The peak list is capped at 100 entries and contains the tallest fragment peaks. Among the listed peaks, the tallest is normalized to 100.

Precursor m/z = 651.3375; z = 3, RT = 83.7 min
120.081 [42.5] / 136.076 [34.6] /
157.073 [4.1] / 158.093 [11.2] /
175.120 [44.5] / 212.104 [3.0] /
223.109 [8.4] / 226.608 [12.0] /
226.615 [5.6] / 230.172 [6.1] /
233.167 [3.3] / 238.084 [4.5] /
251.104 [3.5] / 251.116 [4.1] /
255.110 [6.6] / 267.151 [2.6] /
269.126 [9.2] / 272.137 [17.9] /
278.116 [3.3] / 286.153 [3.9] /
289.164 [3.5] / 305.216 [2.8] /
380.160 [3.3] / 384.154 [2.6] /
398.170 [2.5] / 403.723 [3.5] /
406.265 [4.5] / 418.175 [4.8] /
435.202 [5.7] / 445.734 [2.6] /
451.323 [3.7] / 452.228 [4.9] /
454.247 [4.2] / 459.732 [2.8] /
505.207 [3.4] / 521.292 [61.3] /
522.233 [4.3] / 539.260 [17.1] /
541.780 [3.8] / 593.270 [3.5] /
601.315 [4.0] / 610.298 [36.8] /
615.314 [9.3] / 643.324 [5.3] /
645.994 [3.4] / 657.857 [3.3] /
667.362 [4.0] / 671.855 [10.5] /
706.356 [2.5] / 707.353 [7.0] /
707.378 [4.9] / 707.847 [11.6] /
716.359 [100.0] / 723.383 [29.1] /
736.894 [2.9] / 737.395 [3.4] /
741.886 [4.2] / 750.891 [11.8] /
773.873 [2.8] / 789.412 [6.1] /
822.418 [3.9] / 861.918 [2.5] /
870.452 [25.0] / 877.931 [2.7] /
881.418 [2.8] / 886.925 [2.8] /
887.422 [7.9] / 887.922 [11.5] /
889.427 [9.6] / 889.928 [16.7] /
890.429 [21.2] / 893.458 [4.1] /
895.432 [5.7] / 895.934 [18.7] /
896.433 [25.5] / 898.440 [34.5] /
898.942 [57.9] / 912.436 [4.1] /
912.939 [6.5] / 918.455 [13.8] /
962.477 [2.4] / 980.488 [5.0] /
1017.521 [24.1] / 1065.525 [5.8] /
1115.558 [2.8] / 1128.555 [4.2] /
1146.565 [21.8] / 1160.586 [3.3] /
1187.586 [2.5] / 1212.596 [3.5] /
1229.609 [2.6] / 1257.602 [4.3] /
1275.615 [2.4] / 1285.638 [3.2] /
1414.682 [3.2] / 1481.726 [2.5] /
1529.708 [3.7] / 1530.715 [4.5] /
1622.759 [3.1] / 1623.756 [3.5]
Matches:
* (+304.21)-TDEREFFLASYNR - firm
PTMs: a TMTpro tag on the N-terminus; Mass error: +7.5 ppm; Intensity explained: 63%; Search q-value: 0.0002; Species: Mus musculus
Fragment ions: 120.08 imm F | 136.08 imm Y | 158.09 y1-NH3 | 175.12 y1 | 223.11 internal-SY-CO | 226.62 y3^2+ | 251.10 internal-SY | 272.14 y2-NH3 | 278.12 internal-YN | 286.15 internal-ER | 289.16 y2 | 305.22 tag ion | 403.72 b4^2+ | 406.27 b1 | 435.20 y3-NH3 | 452.23 y3 | 459.73 b5-NH3^2+ | 521.29 b2 | 522.23 y4-NH3 | 539.26 y4 | 541.78 b6^2+ | 593.27 y5-NH3 | 610.30 y5 | 615.31 b7^2+ | 643.32 y10-NH3^2+ | 671.86 b8^2+ | 706.36 y6-NH3 | 707.35 y11-H2O^2+ | 707.38 b9^2+ | 707.85 y11-NH3^2+ | 716.36 y11^2+ | 723.38 y6 | 741.89 b10-H2O^2+ | 750.89 b10^2+ | 773.87 y12^2+ | 789.41 b4-NH3 | 870.45 y7 | 918.46 b5-NH3 | 1017.52 y8 | 1065.53 b6-NH3 | 1128.56 y9-H2O | 1146.57 y9 | 1212.60 b7-NH3 | 1229.61 b7 | 1285.64 y10-NH3 | 1414.68 y11-NH3 | 1529.71 y12-NH3 | 1530.72 y12-NH3 13C

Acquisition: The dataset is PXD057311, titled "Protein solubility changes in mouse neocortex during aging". The sample is from Mus musculus. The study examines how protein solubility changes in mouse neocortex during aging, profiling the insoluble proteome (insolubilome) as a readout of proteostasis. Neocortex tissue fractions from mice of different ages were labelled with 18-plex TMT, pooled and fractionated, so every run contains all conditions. Conditions of this sample: run type: fraction series; material: neocortex; fraction: basic pH fraction 64. For digestion, trypsin was used. Instrument: Orbitrap Exploris 480, HCD.